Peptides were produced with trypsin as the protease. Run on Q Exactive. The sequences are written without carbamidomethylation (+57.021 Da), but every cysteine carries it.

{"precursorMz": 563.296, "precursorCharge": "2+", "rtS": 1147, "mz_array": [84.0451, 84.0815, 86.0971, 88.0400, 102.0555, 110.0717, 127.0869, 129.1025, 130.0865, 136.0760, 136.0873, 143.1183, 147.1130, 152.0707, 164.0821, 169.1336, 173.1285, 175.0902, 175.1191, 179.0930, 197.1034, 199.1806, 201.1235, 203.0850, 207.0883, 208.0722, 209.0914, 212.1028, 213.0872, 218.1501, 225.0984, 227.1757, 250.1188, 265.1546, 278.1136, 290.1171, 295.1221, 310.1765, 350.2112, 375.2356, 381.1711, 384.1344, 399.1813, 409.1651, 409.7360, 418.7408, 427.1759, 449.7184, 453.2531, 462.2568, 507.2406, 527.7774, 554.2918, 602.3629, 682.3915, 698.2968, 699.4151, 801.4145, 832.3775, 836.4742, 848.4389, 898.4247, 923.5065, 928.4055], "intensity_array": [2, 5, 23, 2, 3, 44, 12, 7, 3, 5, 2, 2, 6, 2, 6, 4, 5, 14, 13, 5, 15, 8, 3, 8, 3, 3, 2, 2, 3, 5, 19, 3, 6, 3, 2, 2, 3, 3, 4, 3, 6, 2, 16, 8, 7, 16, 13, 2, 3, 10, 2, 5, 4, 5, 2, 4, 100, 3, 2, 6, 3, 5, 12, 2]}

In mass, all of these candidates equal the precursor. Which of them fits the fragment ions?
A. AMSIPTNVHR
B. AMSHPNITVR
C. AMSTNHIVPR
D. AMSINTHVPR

The peptide is AMSHPNITVR (B). Per candidate, the matched b and y ions number 8 for A, 13 for B, 8 for C and 8 for D.

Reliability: almost certain, 99%
Explained peaks:
- y6, 699.4151
- Imm-H, 110.0717
- Imm-L/I, 86.0971
- internal SH, 225.0984
- a4, 399.1813
- y7^2+, 418.7408
- internal SH-CO, 197.1034
- a2, 175.0902
- y1, 175.1191
- b4, 427.1759
- y8, 923.5065
- y8^2+, 462.2568
- b4-H2O, 409.1651
- b2, 203.0850
- y7-H2O^2+, 409.7360
- y7, 836.4742
- internal TV-CO, 173.1285
- y5, 602.3629
- y9^2+, 527.7774
- y6^2+, 350.2112
- parent-H2O^2+, 554.2918
- y8-H2O^2+, 453.2531
- y3, 375.2356
- internal SH-H2O, 207.0883
- internal TV, 201.1235
- b3, 290.1171
- y6-NH3, 682.3915
- internal PN, 212.1028